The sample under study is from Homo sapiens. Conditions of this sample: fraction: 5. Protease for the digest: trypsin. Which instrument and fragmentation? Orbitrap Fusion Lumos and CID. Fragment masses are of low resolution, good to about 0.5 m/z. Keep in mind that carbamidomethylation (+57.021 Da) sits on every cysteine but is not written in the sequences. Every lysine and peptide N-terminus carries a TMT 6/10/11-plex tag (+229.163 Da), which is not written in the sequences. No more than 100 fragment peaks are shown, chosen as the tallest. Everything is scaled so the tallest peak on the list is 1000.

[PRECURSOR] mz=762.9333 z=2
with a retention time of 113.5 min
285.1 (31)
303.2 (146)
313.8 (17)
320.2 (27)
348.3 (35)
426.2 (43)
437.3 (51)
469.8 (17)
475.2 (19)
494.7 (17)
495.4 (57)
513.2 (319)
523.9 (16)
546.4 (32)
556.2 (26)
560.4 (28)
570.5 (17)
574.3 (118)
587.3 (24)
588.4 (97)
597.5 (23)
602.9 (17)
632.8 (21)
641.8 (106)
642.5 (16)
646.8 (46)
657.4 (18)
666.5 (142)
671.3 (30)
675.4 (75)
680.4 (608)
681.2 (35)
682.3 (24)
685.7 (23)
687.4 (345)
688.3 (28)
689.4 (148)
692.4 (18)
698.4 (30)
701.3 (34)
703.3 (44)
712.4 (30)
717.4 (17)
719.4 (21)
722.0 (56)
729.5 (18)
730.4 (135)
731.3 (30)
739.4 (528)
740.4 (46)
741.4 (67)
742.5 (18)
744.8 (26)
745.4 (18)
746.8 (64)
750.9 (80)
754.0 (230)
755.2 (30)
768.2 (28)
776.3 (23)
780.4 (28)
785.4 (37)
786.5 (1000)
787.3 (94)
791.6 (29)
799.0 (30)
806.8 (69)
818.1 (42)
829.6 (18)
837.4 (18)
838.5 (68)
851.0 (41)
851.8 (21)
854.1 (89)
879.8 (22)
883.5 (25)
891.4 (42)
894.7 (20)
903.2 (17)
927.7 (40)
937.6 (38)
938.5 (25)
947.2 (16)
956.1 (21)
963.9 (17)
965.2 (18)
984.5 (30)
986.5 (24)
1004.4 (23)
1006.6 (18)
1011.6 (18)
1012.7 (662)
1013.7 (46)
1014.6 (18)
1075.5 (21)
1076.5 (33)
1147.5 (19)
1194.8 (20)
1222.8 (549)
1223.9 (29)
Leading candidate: GTSIVVPEPLHF
Estimated confidence: 0.99
Other contenders: none close
Theoretical neutral mass: 1523.8551 Da
Precursor error: -2.0 ppm
Bond coverage: 6 of 11
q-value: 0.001
Protein: Ufm1-specific protease 2 (UFSP2, Q9NUQ7)
Position in protein: 190-201
Neutral mass: 1523.852 Da
Order taken from the database: G1-I4, P7-E8, P9-L10
Ion assignments: y2 = 303.2, y4-H2O = 495.4, y4 = 513.2, a4 = 560.4, b4 = 588.4, b11²⁺ = 680.4, b5 = 687.4, b5 M+1 = 688.3, y6 = 739.4, y6 M+1 = 740.4, p-H2O²⁺ = 754.0, b6 = 786.5, b6 M+1 = 787.3, y7 = 838.5, y8 = 937.6, y8 M+1 = 938.5, b8 = 1012.7, b8 M+1 = 1013.7, b10 = 1222.8, b10 M+1 = 1223.9